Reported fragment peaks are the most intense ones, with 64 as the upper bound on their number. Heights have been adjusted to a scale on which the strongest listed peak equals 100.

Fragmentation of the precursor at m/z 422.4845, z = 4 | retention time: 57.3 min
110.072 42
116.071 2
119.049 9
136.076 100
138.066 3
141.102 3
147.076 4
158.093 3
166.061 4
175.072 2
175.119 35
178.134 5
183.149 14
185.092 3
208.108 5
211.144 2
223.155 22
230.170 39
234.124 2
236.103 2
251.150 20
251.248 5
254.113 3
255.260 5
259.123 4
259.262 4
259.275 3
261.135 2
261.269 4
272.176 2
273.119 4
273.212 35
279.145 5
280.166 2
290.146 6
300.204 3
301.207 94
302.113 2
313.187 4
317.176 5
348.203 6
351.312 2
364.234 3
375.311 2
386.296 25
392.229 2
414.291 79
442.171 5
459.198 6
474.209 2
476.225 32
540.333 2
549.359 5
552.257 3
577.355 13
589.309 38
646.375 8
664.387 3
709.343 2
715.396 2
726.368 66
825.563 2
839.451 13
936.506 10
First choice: [TMT6plex]-ALYSSPIHIWDR - 99%
Calculated monoisotopic mass: 1685.9092 Da; Precursor error: -0.2 ppm; Share of listed intensity explained: 88%; Bonds covered: 11 of 11; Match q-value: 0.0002; Neutral mass: 1685.909 Da; Stretches of unproven order: none
Peak assignments:
175.119: y1
290.146: y2
476.225: y3
589.309: y4
726.368: y5
839.451: y6
936.506: y7
301.207: b1
414.291: b2
577.355: b3
664.387: b4
158.093: y1-NH3
273.119: y2-NH3
459.198: y3-NH3
709.343: y5-NH3
646.375: b4-H2O
273.212: a1
386.296: a2
549.359: a3
147.076: internal-SS-CO
175.072: internal-SS
183.149: internal-PI-CO
185.092: internal-SP
211.144: internal-PI
223.155: internal-IH-CO
251.150: internal-IH
302.113: internal-WD
348.203: internal-PIH
364.234: internal-IHI
552.257: internal-HIWD
110.072: imm H
136.076: imm Y
230.170: tag ion

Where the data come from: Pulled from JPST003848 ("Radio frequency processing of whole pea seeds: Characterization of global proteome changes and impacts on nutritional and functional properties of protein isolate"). The sample was prepared from Lathyrus oleraceus subsp. oleraceus. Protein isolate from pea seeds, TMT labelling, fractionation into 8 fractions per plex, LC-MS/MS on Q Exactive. Sample details: material: seed protein isolate. Proteolysis was carried out with trypsin. Instrument: Q Exactive.